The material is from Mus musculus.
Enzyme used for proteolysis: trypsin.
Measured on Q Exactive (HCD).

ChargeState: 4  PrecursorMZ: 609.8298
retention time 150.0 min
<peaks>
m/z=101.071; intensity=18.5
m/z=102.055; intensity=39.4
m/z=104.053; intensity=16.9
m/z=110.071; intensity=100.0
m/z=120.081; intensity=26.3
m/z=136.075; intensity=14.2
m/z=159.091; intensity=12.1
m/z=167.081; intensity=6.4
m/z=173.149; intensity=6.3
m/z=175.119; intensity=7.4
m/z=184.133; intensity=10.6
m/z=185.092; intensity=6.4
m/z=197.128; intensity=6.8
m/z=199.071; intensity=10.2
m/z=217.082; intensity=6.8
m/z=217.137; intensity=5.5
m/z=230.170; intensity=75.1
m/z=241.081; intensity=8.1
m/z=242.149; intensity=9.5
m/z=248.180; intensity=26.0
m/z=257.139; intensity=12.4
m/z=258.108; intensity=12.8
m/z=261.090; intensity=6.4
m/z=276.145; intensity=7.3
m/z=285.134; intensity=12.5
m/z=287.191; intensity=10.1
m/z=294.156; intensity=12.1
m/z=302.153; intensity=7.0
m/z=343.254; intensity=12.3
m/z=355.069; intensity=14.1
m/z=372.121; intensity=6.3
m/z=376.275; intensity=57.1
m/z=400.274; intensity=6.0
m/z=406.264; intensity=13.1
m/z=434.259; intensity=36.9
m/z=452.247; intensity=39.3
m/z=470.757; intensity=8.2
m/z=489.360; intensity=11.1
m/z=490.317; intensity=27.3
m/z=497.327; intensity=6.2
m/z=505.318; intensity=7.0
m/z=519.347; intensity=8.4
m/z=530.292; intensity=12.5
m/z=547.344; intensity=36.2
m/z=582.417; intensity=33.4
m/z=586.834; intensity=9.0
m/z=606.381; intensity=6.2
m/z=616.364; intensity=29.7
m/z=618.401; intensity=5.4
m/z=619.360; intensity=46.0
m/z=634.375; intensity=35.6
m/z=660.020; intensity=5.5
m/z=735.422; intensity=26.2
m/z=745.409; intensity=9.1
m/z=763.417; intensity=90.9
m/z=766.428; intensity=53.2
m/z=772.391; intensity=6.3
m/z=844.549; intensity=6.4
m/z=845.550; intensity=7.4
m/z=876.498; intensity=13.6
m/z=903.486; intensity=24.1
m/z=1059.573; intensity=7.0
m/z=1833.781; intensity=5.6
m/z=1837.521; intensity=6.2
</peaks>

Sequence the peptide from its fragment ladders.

The precursor appears at m/z 609.8298 with charge 4+; its neutral mass is 2435.290 Da.

y ions in order from the C-terminus, measured from water plus a proton (19.018):
y1 376.275: +357.257 = K(+229.16)
y2 490.317: +114.042 = N
y3 619.360: +129.043 = E
y4 766.428: +147.068 = F
y5 903.486: +137.058 = H
y(n) 1059.573: +156.087 = tentatively R, or G + V, order unknown
Delta (MH+ - last y): 1376.72 = a stretch that the mass alone does not identify

b series, read from the N-terminus, starting from a proton (1.007):
b1 287.191: +286.184 = G with the terminal +229.16
b2 434.259: +147.068 = F
b3 547.344: +113.085 = L/I
b4 634.375: +87.031 = S
b5 763.417: +129.042 = E
b6 876.498: +113.081 = L/I

Given the precursor mass, the b ion at 876.498 and the y ion at 1059.573 break bonds that are 501.23 apart: a stretch that the mass alone does not identify

Combined: [TMT6plex]-GFLSEL{501.23}{156.087}HFENK[TMT6plex]. These steps give only the mass of each gap. Mass does not tell L from I, so L stands for either.

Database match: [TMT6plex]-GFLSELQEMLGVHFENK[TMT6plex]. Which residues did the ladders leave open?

QEML accounts for the 501.23 gap (calc. 501.226).
GV accounts for the 156.087 gap (calc. 156.090).
The peptide's calculated mass is 2435.292 Da.

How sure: 99%
Fragment annotation: imm Q 101.071, imm E 102.055, imm M 104.053, imm H 110.071, imm F 120.081, int(SE-H2O) 199.071, int(SE) 217.082, tag ion 230.170, int(LQ) 242.149, int(HF-CO) 257.139, int(QE) 258.108, int(EM) 261.090, int(HF) 285.134, b1 287.191, int(GVH) 294.156, int(MLG) 302.153, y1 376.275, a2 406.264, b2 434.259, y5^2 452.247, y2 490.317, a3 519.347, y7^2 530.292, b3 547.344, y8^2 586.834, a4 606.381, b4-H2O 616.364, y3 619.360, b4 634.375, a5 735.422, b5-H2O 745.409, b5 763.417, y4 766.428, y11-NH3^2 772.391, b6 876.498, y5 903.486, y7 1059.573